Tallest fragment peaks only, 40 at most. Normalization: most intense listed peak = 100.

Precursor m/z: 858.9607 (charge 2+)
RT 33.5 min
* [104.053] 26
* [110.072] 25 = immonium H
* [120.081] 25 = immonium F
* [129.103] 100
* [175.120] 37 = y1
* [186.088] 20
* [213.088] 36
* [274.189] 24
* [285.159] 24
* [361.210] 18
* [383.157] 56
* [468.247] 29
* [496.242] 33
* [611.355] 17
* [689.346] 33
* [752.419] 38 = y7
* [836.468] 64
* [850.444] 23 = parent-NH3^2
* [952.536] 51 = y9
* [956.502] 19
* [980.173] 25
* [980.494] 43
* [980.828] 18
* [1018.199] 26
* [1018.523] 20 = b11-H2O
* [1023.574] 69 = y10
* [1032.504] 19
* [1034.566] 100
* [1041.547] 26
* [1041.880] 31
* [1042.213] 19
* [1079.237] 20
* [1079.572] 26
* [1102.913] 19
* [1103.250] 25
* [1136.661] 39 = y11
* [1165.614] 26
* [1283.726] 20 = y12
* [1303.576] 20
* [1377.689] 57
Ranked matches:
* GSTSTFLASIAQAHGLR	good, 90%
Mods: none | Elemental formula: C74H121N23O24 | Calculated mass: 1715.8955 Da | Precursor mass error: +6.6 ppm | Share of listed intensity explained: 26% | Backbone bonds with an ion: 6 of 16 | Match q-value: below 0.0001 | Protein: Dihydrofolate synthase/folylpolyglutamate synthase (folC, Q727H3) | Protein's organism: Nitratidesulfovibrio vulgaris | Stretches of unproven order: G1-T5, S9-I10, A11-L16
Likely also present: QGVDIVDLGMGNPDMPTPQHIVDK (3+, m/z 859.42): b2 (186.088) | b3 (285.159) | y3 (361.210) | y5 (611.355) | y7 (836.468) | y9 (1034.566) | y10 (1165.614) | y12 (1377.689)

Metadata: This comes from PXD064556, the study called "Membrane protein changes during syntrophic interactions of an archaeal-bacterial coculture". Species in the dataset: Nitratidesulfovibrio vulgaris str. Hildenborough and Methanococcus maripaludis S2. Stationary-phase cells pelleted, washed, sonicated in Tris; 100 µg protein reduced, alkylated and trypsin-digested by protein aggregation capture; peptides analysed by EASY nanoLC1000 with Orbitrap Exploris 480 MS/MS, label-free. The digestion used trypsin. The instrument was Orbitrap Exploris 480, and the fragmentation method was HCD.